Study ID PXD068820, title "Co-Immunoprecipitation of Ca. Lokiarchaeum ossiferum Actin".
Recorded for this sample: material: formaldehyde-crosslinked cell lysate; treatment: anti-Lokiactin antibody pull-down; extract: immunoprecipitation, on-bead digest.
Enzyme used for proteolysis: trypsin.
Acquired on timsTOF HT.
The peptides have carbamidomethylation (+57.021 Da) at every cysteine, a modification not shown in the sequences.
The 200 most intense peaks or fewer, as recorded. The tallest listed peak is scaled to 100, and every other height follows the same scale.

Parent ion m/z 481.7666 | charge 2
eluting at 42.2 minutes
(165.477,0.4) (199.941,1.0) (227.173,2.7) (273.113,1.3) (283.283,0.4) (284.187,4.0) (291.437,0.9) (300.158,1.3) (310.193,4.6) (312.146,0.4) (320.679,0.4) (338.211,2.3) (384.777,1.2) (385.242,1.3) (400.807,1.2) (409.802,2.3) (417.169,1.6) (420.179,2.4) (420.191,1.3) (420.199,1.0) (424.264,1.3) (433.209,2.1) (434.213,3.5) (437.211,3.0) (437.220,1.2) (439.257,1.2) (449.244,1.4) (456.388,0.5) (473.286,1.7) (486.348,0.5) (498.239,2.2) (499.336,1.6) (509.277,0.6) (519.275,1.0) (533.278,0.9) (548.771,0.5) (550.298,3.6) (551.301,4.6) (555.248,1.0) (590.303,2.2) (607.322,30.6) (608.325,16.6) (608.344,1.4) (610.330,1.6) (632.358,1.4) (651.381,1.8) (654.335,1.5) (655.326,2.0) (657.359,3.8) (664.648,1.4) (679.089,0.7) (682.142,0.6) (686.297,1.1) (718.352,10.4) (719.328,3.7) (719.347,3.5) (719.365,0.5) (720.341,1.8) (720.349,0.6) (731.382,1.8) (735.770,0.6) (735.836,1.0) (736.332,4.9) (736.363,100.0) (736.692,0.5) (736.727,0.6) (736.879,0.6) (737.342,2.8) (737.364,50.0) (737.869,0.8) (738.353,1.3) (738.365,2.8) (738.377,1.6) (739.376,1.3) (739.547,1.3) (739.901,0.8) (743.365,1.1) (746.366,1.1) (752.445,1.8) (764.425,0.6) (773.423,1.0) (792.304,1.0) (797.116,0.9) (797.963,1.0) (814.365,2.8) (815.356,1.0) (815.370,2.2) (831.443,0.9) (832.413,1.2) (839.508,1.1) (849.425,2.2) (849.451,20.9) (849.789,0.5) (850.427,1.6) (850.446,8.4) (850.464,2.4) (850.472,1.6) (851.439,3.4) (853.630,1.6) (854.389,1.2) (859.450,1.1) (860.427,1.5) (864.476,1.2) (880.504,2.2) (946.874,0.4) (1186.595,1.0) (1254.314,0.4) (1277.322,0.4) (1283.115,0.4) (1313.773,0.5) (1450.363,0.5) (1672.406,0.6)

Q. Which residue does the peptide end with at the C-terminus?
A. R, arginine.

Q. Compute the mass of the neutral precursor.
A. 961.519 Da [(m/z − 1.00728) × 2].

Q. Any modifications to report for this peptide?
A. No.

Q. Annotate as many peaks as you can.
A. y3 = 437.211; y4 = 550.298; y5 = 607.322; y6 = 736.363; y7 = 849.451; b2 = 227.173; y3-NH3 = 420.191; y4-NH3 = 533.278; y5-NH3 = 590.303; y6-H2O = 718.352; y6-NH3 = 719.328; y7-H2O = 831.443; y7-NH3 = 832.413; b3-H2O = 338.211; internal-IEG = 300.158; internal-GIFD = 433.209; y5 iso1 = 608.325

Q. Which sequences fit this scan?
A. IIEGIFDR (99%)

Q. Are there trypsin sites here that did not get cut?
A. No missed sites.